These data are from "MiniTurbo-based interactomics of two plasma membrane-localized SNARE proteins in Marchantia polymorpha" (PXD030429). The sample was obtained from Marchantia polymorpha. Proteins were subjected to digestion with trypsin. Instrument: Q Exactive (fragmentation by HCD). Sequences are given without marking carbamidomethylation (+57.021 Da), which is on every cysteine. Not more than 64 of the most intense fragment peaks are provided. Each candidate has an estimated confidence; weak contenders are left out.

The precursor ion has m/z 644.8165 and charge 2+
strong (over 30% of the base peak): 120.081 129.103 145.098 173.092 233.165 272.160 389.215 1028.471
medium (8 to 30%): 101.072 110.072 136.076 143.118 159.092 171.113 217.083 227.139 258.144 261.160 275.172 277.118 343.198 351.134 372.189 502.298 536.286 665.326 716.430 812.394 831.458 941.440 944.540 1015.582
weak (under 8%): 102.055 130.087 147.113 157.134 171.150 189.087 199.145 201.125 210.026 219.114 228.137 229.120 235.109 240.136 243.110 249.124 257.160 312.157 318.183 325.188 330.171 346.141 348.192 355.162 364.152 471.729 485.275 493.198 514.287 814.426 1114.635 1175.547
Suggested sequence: LFSEFEFNQK [very high]
PTMs: none; Formula: C61H85N13O18; Calculated monoisotopic mass: 1287.6136 Da; Error: +3.8 ppm; Bond coverage: 9 of 9; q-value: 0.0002; Observed mass: 1287.618 Da; Residues the ladder does not order: none
Interpreted peaks: y1 = 147.11, y2 = 275.17, y3 = 389.22, y4 = 536.29, y5 = 665.33, y6 = 812.39, y7 = 941.44, y8 = 1028.47, y9 = 1175.55, b2 = 261.16, b3 = 348.19, y1-18 = 129.10, y1-17 = 130.09, y2-18 = 257.16, y2-17 = 258.14, y3-17 = 372.19, a2 = 233.17, internal SE-28 = 189.09, internal SE = 217.08, internal FS = 235.11, internal NQ = 243.11, internal EF-28 = 249.12, internal EF = 277.12, internal FSE-18 = 346.14, internal FSE = 364.15, imm. Q = 101.07, imm. E = 102.06, imm. F = 120.08